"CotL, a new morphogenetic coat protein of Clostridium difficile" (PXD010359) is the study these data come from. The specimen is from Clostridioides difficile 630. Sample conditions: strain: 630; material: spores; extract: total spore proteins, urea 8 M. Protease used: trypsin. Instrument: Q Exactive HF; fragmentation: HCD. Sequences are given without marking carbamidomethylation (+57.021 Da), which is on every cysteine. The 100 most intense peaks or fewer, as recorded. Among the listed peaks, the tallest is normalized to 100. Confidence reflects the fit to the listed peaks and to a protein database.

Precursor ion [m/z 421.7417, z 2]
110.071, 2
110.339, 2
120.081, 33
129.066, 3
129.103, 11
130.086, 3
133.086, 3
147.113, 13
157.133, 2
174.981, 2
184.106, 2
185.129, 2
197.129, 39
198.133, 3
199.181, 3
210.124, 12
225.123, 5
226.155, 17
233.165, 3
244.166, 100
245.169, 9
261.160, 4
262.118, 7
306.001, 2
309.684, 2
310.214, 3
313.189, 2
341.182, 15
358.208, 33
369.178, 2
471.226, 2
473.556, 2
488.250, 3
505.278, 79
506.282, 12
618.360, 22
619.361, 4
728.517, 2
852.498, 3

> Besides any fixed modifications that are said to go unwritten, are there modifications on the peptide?
Yes, list cyclisation to pyroglutamate on the N-terminus.

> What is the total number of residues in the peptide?
7 residues.

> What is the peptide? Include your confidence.
(-17.03)-QLIFNPK (confident, 98%)

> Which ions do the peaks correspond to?
244.17 -> y2, 505.28 -> y4, 197.13 -> a2, 358.21 -> y3, 120.08 -> F immonium, 618.36 -> y5, 226.16 -> y2-H2O, 341.18 -> y3-NH3, 147.11 -> y1, 506.28 -> y4 isotope, 129.10 -> y1-H2O, 245.17 -> y2 isotope, 262.12 -> internal FN, 225.12 -> b2, 261.16 -> internal IF, 619.36 -> y5 isotope, 130.09 -> y1-NH3, 233.17 -> internal IF-CO, 488.25 -> y4-NH3, 310.21 -> a3, 198.13 -> a2 isotope, 309.68 -> y5++

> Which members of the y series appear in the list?
y1, y2, y3, y4 and y5.

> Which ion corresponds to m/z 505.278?
The peak at m/z 505.278 comes from y4, that is, the last 4 residues (FNPK), charge 1+.

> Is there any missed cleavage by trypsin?
There are none.